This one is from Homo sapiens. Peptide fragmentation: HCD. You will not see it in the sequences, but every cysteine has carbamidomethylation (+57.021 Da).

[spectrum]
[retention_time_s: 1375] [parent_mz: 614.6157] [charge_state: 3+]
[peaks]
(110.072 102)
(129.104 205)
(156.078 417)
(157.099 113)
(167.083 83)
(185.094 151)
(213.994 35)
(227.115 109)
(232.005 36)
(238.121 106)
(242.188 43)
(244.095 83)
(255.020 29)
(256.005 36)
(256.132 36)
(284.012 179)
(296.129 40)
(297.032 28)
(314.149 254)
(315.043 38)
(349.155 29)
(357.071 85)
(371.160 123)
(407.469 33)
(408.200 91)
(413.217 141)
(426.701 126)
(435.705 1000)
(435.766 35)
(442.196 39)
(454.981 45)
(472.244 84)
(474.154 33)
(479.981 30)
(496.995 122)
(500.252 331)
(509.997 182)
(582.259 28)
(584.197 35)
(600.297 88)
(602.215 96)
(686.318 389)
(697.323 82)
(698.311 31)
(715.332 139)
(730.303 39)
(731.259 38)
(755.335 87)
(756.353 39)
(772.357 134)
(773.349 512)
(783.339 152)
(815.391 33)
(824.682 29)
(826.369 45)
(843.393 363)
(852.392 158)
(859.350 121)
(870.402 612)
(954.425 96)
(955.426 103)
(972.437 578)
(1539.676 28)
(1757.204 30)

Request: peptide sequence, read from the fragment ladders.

In neutral form, the 3+ precursor at m/z 614.6157 has a mass of 1840.825 Da.

y ions read from the C-terminal end; the starting point is water plus a proton (19.018):
y1 156.078: +137.060 = H
y2 227.115: +71.037 = A
y3 314.149: +87.034 = S
y4 413.217: +99.068 = V
y5 500.252: +87.035 = S
y? 686.318: +186.066 = a gap consistent with W, or A + D, or E + G
y? 773.349: +87.031 = S
y? 870.402: +97.053 = P
Difference between MH+ and the last y ion: 971.43 = a gap of unknown composition

b ladder (N-terminus first), start = proton (1.007):
b2 242.188: +241.181 = a gap consistent with K + L/I
b4 472.244: +230.056 = a gap consistent with D + D
b6 715.332: +243.088 = a gap consistent with D + Q, or E + N, or G + W
b7 772.357: +57.025 = G
b8 843.393: +71.036 = A
b9 972.437: +129.044 = E

Combined: <gap 241.181><gap 230.056><gap 243.088>GAEPS<gap 186.066>SVSAH. These steps give only the mass of each gap.

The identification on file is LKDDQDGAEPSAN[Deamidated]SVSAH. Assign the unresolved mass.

241.181: LK, 241.179 by calculation
230.056: DD, 230.054 by calculation
243.088: QD, 243.086 by calculation
186.066: AN[Deamidated], 186.064 by calculation
The whole peptide comes to 1840.808 Da, against 1840.825 measured.

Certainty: high, 98%
Peak annotations:
y9²⁺ 435.705
y9 870.402
b9 972.437
y8 773.349
y1 156.078
y7 686.318
b8 843.393
y5 500.252
y3 314.149
y9-H2O 852.392
int(PS) 185.094
y4 413.217
b6 715.332
b7 772.357
y9-H2O²⁺ 426.701
int(PSAN[Deamidated]) 371.160
int(PS-CO) 157.099
y2 227.115
int(PSA-H2O) 238.121
b9-H2O 13C 955.426
immonium H 110.072
b9-H2O 954.425
b7-NH3 755.335
b4 472.244
int(PS-H2O) 167.083
int(DQ) 244.095
b6-H2O 697.323
b8-NH3 826.369
b2 242.188
int(PSA) 256.132
a8 815.391
int(DDQD) 474.154
b6-NH3 698.311